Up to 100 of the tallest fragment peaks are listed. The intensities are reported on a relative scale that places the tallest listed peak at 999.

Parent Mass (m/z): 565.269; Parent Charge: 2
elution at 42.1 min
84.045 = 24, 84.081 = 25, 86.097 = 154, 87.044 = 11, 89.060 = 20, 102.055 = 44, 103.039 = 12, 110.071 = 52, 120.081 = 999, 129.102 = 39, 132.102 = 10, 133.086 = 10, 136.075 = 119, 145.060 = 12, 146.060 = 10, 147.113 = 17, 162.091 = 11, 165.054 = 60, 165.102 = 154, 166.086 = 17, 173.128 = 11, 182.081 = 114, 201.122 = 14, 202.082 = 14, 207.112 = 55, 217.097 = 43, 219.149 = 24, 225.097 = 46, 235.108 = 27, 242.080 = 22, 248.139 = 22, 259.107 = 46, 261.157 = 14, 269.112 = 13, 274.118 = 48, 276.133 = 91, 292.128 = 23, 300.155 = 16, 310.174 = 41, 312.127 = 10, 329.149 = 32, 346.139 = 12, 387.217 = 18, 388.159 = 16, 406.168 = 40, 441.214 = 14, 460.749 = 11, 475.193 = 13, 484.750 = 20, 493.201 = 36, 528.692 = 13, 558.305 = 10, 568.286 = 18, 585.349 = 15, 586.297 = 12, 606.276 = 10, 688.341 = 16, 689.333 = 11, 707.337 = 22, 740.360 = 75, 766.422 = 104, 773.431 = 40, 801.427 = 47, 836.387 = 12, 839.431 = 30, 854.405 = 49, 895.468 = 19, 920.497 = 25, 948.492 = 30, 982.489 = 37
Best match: FQFTLSHSY
Chance of being right: 0.99
Modified residues: none; Elemental formula: C54H72N12O15; Theoretical neutral mass: 1128.5240 Da; Explained intensity: 58%; Bonds covered: 7 of 8; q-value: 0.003; Protein match: PIH1 domain-containing protein 2 (PIH1D2, Q8WWB5); Position in protein: 140-148; Organism: Homo sapiens; Neutral mass: 1128.523 Da
Labelled peaks: 84.045 imm(Q-NH3), 86.097 imm(L/I), 110.071 imm(H), 120.081 imm(F), 136.075 imm(Y), 173.128 LS-CO internal, 182.081 y1, 201.122 LS internal, 225.097 SH internal, 248.139 a2, 259.107 b2-NH3, 269.112 y2, 276.133 b2, 312.127 SHS internal, 388.159 y3-H2O, 406.168 y3, 475.193 y4-H2O, 493.201 y4, 606.276 y5, 689.333 y6-H2O, 707.337 y6, 836.387 y7-H2O, 854.405 y7

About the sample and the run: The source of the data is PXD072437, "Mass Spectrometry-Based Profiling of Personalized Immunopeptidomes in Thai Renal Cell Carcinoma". The sample derives from Homo sapiens. The peptides went into the measurement without being digested by a protease. The measurements were made on Q Exactive HF.